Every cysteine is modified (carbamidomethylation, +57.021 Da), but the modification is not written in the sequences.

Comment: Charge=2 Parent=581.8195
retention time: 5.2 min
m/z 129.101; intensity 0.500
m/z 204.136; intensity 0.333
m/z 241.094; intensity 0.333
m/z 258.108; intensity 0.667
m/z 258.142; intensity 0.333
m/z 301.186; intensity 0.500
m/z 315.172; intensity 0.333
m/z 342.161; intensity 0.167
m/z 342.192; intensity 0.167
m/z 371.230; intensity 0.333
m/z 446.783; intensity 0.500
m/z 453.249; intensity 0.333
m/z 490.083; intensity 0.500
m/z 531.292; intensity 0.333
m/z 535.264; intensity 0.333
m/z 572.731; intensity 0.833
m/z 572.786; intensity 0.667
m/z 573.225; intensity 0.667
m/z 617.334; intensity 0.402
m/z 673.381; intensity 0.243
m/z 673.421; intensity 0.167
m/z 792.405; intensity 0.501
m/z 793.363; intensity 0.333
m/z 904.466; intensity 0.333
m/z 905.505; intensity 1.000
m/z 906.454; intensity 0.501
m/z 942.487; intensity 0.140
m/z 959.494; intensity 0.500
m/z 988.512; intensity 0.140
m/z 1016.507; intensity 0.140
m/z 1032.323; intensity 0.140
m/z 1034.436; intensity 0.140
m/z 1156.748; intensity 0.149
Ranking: {"TGVIKETTEGK": 0.99}
Molecular formula: C49H87N13O19
Monoisotopic mass: 1161.6241 Da
Mass error: +0.3 ppm
Precursor neutral mass: 1161.624 Da
Order not shown by the fragments: G2-V3, K5-E6, T7-E9
Assigned peaks: 129.101 (y1-H2O) | 204.136 (y2) | 258.142 (b3) | 315.172 (y3-H2O) | 371.230 (b4) | 453.249 (y8^2) | 531.292 (y10^2) | 535.264 (y5) | 792.405 (y7) | 905.505 (y8) | 942.487 (b9-NH3) | 959.494 (b9) | 1016.507 (b10)

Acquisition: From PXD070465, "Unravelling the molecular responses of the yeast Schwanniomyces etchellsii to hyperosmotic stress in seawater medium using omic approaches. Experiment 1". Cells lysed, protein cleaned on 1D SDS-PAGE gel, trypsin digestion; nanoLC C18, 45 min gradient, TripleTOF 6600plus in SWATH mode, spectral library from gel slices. Recorded for this sample: organism: Schwanniomyces etchellsii; strain: CECT 11406; material: yeast cells. Enzyme: trypsin. The mass spectrometer used for acquisition was TripleTOF 6600+.